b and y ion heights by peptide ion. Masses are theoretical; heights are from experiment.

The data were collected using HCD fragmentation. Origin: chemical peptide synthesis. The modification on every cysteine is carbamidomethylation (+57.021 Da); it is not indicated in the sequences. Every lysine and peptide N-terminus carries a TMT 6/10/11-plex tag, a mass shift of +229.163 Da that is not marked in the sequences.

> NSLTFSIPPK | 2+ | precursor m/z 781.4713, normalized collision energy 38
ion 344.213: 11 "b1"; ion 376.276: 61 "y1";
ion 431.245: 20 "b2"; ion 473.328: 22 "y2";
ion 544.329: 16 "b3"; ion 570.381: 100 "y3";
ion 645.377: 18 "b4"; ion 683.465: 5 "y4";
ion 770.497: 3 "y5"; ion 792.445: 13 "b5";
ion 879.477: 35 "b6"; ion 917.566: 3 "y6";
ion 992.561: 13 "b7"; ion 1018.613: 2 "y7"

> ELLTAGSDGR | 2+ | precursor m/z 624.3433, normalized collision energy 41
ion 175.119: 16 "y1"; ion 232.140: 100 "y2";
ion 347.167: 4 "y3"; ion 359.213: 44 "b1";
ion 434.199: 1 "y4"; ion 472.297: 33 "b2";
ion 491.221: 4 "y5"; ion 562.258: 6 "y6";
ion 585.381: 24 "b3"; ion 663.306: 9 "y7";
ion 686.429: 16 "b4"; ion 757.466: 5 "b5";
ion 776.390: 8 "y8"; ion 814.487: 6 "b6";
ion 889.474: 12 "y9"; ion 901.519: 2 "b7";
ion 1016.546: 6 "b8"

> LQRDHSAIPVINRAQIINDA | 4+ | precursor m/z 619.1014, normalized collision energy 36
ion 205.082: 23 "y2"; ion 319.125: 10 "y3";
ion 322.849: 1 "b6^3+"; ion 343.254: 2 "b1";
ion 346.528: 2 "b7^3+"; ion 371.724: 19 "b4^2+";
ion 384.223: 3 "b8^3+"; ion 416.573: 1 "b9^3+";
ion 432.209: 2 "y4"; ion 440.254: 3 "b5^2+";
ion 471.313: 2 "b2"; ion 483.770: 9 "b6^2+";
ion 519.288: 47 "b7^2+"; ion 575.830: 66 "b8^2+";
ion 577.339: 15 "b13^3+"; ion 601.018: 9 "b14^3+";
ion 624.357: 12 "b9^2+"; ion 643.704: 100 "b15^3+";
ion 673.891: 18 "b10^2+"; ion 681.399: 54 "b16^3+";
ion 719.094: 19 "b17^3+"; ion 730.433: 5 "b11^2+";
ion 742.441: 3 "b4"; ion 757.108: 19 "b18^3+";
ion 787.454: 3 "b12^2+"; ion 795.450: 10 "b19^3+";
ion 965.053: 7 "b15^2+"; ion 1021.595: 4 "b16^2+";
ion 1037.569: 2 "b7"; ion 1150.653: 4 "b8"

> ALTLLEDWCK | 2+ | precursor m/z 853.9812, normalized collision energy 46
ion 301.207: 100 "b1"; ion 376.276: 20 "y1";
ion 414.291: 60 "b2"; ion 515.339: 66 "b3";
ion 536.306: 19 "y2"; ion 628.423: 24 "b4";
ion 722.386: 14 "y3"; ion 741.507: 9 "b5";
ion 837.413: 4 "y4"; ion 870.550: 4 "b6";
ion 966.455: 2 "y5"; ion 985.577: 8 "b7";
ion 1079.539: 2 "y6"

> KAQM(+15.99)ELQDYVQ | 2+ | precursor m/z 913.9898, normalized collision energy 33
ion 147.076: 13 "y1"; ion 246.145: 10 "y2";
ion 409.208: 1 "y3"; ion 531.805: 11 "b5^2+";
ion 587.428: 5 "b1"; ion 588.347: 11 "b6^2+";
ion 652.376: 15 "b7^2+"; ion 658.465: 3 "b2";
ion 709.889: 100 "b8^2+"; ion 786.524: 3 "b3";
ion 791.421: 43 "b9^2+"; ion 840.955: 18 "b10^2+";
ion 1062.602: 2 "b5"; ion 1175.686: 2 "b6";
ion 1303.744: 2 "b7"; ion 1418.771: 2 "b8"

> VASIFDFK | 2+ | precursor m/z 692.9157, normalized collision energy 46
ion 329.239: 100 "b1"; ion 376.276: 40 "y1";
ion 400.276: 50 "b2"; ion 487.308: 64 "b3";
ion 523.344: 50 "y2"; ion 600.392: 11 "b4";
ion 638.371: 9 "y3"; ion 747.460: 4 "b5";
ion 785.440: 8 "y4"; ion 862.487: 14 "b6";
ion 898.524: 2 "y5"; ion 985.556: 2 "y6";
ion 1056.593: 3 "y7"

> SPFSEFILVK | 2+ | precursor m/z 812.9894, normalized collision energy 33
ion 317.202: 100 "b1"; ion 376.276: 75 "y1";
ion 414.255: 1 "b2"; ion 475.344: 36 "y2";
ion 561.323: 9 "b3"; ion 588.428: 45 "y3";
ion 648.355: 8 "b4"; ion 654.892: 11 "y9^2+";
ion 701.512: 18 "y4"; ion 777.398: 24 "b5";
ion 848.581: 20 "y5"; ion 924.466: 19 "b6";
ion 977.623: 6 "y6"; ion 1037.551: 22 "b7";
ion 1064.655: 8 "y7"; ion 1150.635: 18 "b8";
ion 1211.724: 2 "y8"; ion 1249.703: 13 "b9";
ion 1308.776: 28 "y9"

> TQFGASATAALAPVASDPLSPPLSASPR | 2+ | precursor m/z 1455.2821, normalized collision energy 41
ion 175.119: 6 "y1"; ion 272.172: 11 "y2";
ion 331.218: 28 "b1"; ion 359.204: 5 "y3";
ion 430.241: 3 "y4"; ion 459.276: 39 "b2";
ion 517.273: 7 "y5"; ion 606.345: 19 "b3";
ion 663.366: 27 "b4"; ion 727.410: 4 "y7";
ion 734.403: 24 "b5"; ion 821.435: 24 "b6";
ion 824.462: 31 "y8"; ion 892.473: 18 "b7";
ion 911.495: 6 "y9"; ion 993.520: 20 "b8";
ion 1024.579: 2 "y10"; ion 1064.557: 18 "b9";
ion 1121.631: 100 "y11"; ion 1135.594: 21 "b10";
ion 1248.679: 9 "b11"; ion 1319.716: 3 "b12";
ion 1590.849: 4 "y16"; ion 1661.886: 2 "y17"

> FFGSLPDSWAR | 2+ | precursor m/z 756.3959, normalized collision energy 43
ion 175.119: 55 "y1"; ion 246.156: 9 "y2";
ion 377.239: 39 "b1"; ion 432.235: 8 "y3";
ion 519.267: 100 "y4"; ion 524.307: 14 "b2";
ion 581.328: 19 "b3"; ion 634.294: 3 "y5";
ion 668.361: 53 "b4"; ion 731.347: 14 "y6";
ion 781.445: 31 "b5"; ion 844.431: 4 "y7";
ion 931.463: 3 "y8"; ion 988.485: 9 "y9";
ion 993.524: 15 "b7"; ion 1080.556: 5 "b8";
ion 1135.553: 10 "y10"

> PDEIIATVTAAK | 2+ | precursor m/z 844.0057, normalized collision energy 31
ion 376.276: 60 "y1"; ion 442.250: 100 "b2";
ion 447.313: 41 "y2"; ion 518.350: 29 "y3";
ion 571.292: 62 "b3"; ion 619.398: 53 "y4";
ion 684.377: 60 "b4"; ion 718.466: 23 "y5";
ion 797.461: 58 "b5"; ion 819.514: 40 "y6";
ion 868.498: 37 "b6"; ion 890.551: 49 "y7";
ion 969.545: 18 "b7"; ion 1003.635: 34 "y8";
ion 1068.614: 12 "b8"; ion 1116.719: 14 "y9";
ion 1169.661: 8 "b9"; ion 1240.699: 4 "b10";
ion 1245.762: 23 "y10"; ion 1311.736: 8 "b11";
ion 1360.788: 2 "y11"